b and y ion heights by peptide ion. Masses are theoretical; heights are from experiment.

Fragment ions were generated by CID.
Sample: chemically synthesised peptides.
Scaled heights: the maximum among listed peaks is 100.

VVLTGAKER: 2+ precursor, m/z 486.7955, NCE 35
175.119(12) <y1>
199.144(19) <b2>
252.150(2) <y4++>
280.661(2) <y5++>
304.162(4) <y2>
312.228(6) <b3>
331.185(14) <y6++>
387.727(100) <y7++>
399.740(3) <b8++>
413.276(9) <b4>
432.257(13) <y3>
437.261(29) <y8++>
470.297(19) <b5>
503.294(8) <y4>
541.334(5) <b6>
560.315(35) <y5>
661.363(42) <y6>
669.429(3) <b7>
774.447(46) <y7>
798.472(19) <b8>
873.515(1) <y8>

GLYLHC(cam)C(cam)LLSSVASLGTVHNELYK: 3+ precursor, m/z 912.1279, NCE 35
310.176(5) <y2>
334.176(4) <b3>
402.206(2) <y6++>
423.260(5) <y3>
447.260(2) <b4>
451.740(2) <y7++>
502.264(2) <y8++>
509.236(4) <b8++>
530.775(7) <y9++>
552.303(7) <y4>
565.778(11) <b9++>
584.319(10) <b5>
587.317(10) <y10++>
609.294(3) <b10++>
630.833(8) <y11++>
652.810(3) <b11++>
666.346(26) <y5>
702.344(4) <b12++>
715.886(5) <y13++>
737.863(9) <b13++>
744.350(6) <b6>
759.402(6) <y14++>
781.379(7) <b14++>
802.918(4) <y15++>
803.405(48) <y6>
837.921(5) <b15++>
859.460(6) <y16++>
866.431(4) <b16++>
902.473(16) <y7>
904.380(4) <b7>
996.017(13) <y18++>
1003.521(23) <y8>
1017.464(12) <b8>
1035.019(19) <b19++>
1060.542(100) <y9>
1076.032(45) <y19++>
1092.040(7) <b20++>
1130.549(18) <b9>
1144.562(60) <y20++>
1156.562(24) <b21++>
1173.626(18) <y10>
1201.104(9) <y21++>
1213.104(31) <b22++>
1217.581(7) <b10>
1260.658(30) <y11>
1282.635(4) <y22++>
1294.635(31) <b23++>
1304.613(7) <b11>
1331.695(27) <y12>
1403.681(4) <b12>
1430.764(2) <y13>
1474.718(6) <b13>
1517.796(2) <y14>
1561.750(3) <b14>
1604.828(3) <y15>
1674.834(3) <b15>
1731.856(1) <b16>

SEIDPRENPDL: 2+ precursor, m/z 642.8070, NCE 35
217.082(32) <b2>
247.129(1) <y2>
330.166(14) <b3>
344.182(29) <y3>
420.714(8) <y7++>
445.193(33) <b4>
458.225(5) <y4>
471.220(2) <b8++>
478.228(2) <y8++>
519.746(6) <b9++>
534.770(76) <y9++>
542.246(2) <b5>
577.260(53) <b10++>
587.267(2) <y5>
599.291(3) <y10++>
698.347(4) <b6>
743.368(3) <y6>
827.389(6) <b7>
840.421(100) <y7>
941.432(46) <b8>
955.448(57) <y8>
1068.532(24) <y9>
1153.512(3) <b10>

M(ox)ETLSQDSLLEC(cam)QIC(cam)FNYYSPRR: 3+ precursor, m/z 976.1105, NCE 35
339.688(2) <y5++>
378.133(4) <b3>
421.219(1) <y6++>
428.273(1) <y3>
478.241(3) <y7++>
491.217(2) <b4>
515.305(1) <y4>
551.775(2) <y8++>
578.249(3) <b5>
631.790(12) <y9++>
688.332(5) <y10++>
706.308(3) <b6>
752.362(4) <y11++>
821.335(5) <b7>
832.377(22) <y12++>
841.432(5) <y6>
896.898(29) <y13++>
908.367(7) <b8>
953.440(37) <y14++>
955.474(22) <y7>
1009.982(8) <y15++>
1021.451(3) <b9>
1053.498(21) <y16++>
1102.543(5) <y8>
1111.012(41) <y17++>
1134.535(3) <b10>
1175.041(25) <y18++>
1218.557(100) <y19++>
1262.573(2) <y9>
1263.577(2) <b11>
1275.099(67) <y20++>
1325.623(68) <y21++>
1376.606(4) <b22++>
1390.144(2) <y22++>
1423.608(2) <b12>
1663.747(2) <y12>
1664.751(4) <b14>

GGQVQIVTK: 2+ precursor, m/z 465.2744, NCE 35
147.113(9) <y1>
230.660(9) <y4++>
243.109(40) <b3>
248.160(61) <y2>
342.177(40) <b4>
347.229(32) <y3>
408.253(48) <y7++>
436.764(6) <y8++>
460.313(23) <y4>
470.236(3) <b5>
583.320(31) <b6>
588.372(100) <y5>
682.388(65) <b7>
687.440(90) <y6>
783.436(36) <b8>
815.499(4) <y7>

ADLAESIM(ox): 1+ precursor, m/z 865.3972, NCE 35
279.137(3) <y2>
300.155(2) <b3>
366.169(10) <y3>
371.193(1) <b4>
495.212(9) <y4>
500.235(10) <b5>
566.249(8) <y5>
587.267(21) <b6>
679.333(10) <y6>
700.351(100) <b7>

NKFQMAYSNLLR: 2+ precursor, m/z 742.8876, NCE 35
243.145(9) <b2>
288.203(4) <y2>
390.214(23) <b3>
401.287(3) <y3>
442.210(1) <b7++>
484.255(4) <y8++>
515.330(10) <y4>
518.272(8) <b4>
599.290(2) <b10++>
602.362(36) <y5>
621.819(2) <y10++>
649.313(12) <b5>
655.832(2) <b11++>
685.866(37) <y11++>
720.350(24) <b6>
765.425(49) <y6>
836.462(70) <y7>
883.413(13) <b7>
967.503(69) <y8>
970.445(5) <b8>
1084.488(2) <b9>
1095.562(96) <y9>
1197.572(5) <b10>
1242.630(100) <y10>
1310.656(9) <b11>